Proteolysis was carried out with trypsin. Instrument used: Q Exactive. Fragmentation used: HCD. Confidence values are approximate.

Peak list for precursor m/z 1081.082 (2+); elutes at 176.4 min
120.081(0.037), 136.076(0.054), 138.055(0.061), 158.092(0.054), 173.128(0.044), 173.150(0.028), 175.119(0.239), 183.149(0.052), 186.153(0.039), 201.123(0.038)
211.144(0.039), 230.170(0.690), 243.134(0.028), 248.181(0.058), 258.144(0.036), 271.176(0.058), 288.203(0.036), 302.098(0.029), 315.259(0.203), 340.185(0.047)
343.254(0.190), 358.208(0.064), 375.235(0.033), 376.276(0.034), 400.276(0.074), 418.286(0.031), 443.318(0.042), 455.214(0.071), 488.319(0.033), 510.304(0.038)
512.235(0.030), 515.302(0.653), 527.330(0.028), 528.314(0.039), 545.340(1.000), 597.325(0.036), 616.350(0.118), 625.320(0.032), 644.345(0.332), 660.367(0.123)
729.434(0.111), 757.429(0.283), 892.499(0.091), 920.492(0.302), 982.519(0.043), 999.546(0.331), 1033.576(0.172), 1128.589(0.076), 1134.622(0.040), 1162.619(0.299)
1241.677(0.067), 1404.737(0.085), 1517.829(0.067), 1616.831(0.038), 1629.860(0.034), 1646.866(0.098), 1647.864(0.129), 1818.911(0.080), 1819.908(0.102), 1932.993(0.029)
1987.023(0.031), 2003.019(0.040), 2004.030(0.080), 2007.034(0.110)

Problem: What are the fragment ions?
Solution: 175.12: y_1+ +R, 288.20: y_2+ +L, 375.24: y_3+ +S, 488.32: y_4+ +L, 545.34: y_5+ +G, 660.37: y_6+ +D, 999.55: y_9+ +PLE, 1128.59: y_10+ +E, 1241.68: y_11+ +L, 1404.74: y_12+ +Y, 1517.83: y_13+ +L, 1646.87: y_14+ +E, 1818.91: y_16+ +GD, 343.25: b_1+ +[+229.1629]-I, 400.28: b_2+ +G, 515.30: b_3+ +D, 644.35: b_4+ +E, 757.43: b_5+ +L, 920.49: b_6+ +Y, 1033.58: b_7+ +L, 1162.62: b_8+ +E, 1616.83: b_12+, 158.09: y_1-NH3+, 271.18: y_2-NH3+, 358.21: y_3-NH3+, 527.33: y_5-H2O+, 528.31: y_5-NH3+, 982.52: y_9-NH3+, 315.26: a_1+, 616.35: a_4+, 729.43: a_5+, 892.50: a_6+, 1134.62: a_8+, 173.13: LS-CO internal, 183.15: PL-CO internal, 201.12: LS internal, 211.14: PL internal, 243.13: EL internal, 258.14: GLS internal, 302.10: GDE internal, 340.19: LEP internal, 455.21: PLED internal, 512.24: PLEDG internal, 625.32: PLEDGL internal, 136.08: imm(Y), 230.17: intact tag, 1647.86: y_14+ isotope, 1819.91: y_16+ isotope

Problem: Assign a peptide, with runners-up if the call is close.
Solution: [+229.1629]-IGDELYLEPLEDGLSLR - 99%